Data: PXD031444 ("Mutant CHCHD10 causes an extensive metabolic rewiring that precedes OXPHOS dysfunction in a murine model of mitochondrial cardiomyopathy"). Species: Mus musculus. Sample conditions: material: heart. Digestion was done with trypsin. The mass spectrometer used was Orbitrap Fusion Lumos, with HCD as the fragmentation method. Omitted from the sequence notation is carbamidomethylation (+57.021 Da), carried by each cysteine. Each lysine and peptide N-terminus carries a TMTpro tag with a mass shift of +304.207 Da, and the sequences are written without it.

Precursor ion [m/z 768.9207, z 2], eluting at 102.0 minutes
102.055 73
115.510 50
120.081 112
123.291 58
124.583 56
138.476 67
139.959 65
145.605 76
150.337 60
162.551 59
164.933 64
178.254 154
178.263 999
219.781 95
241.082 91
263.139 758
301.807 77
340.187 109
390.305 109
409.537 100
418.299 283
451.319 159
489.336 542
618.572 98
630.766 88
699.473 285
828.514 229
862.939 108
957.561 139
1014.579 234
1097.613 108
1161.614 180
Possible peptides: {"IAPLEEGM[Oxidation]LPF": 0.99}
Theoretical neutral mass: 1535.8230 Da
Bonds covered: 8 of 10
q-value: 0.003
Taxon: Mus musculus
Specificity: one end was not made by the enzyme
Fragment matches:
263.139: y2
489.336: b2
699.473: b4
418.299: b1
1014.579: b7
828.514: b5
1161.614: b8
957.561: b6
120.081: imm(F)
390.305: a1
340.187: int(PLE)
1097.613: b8-64
102.055: imm(E)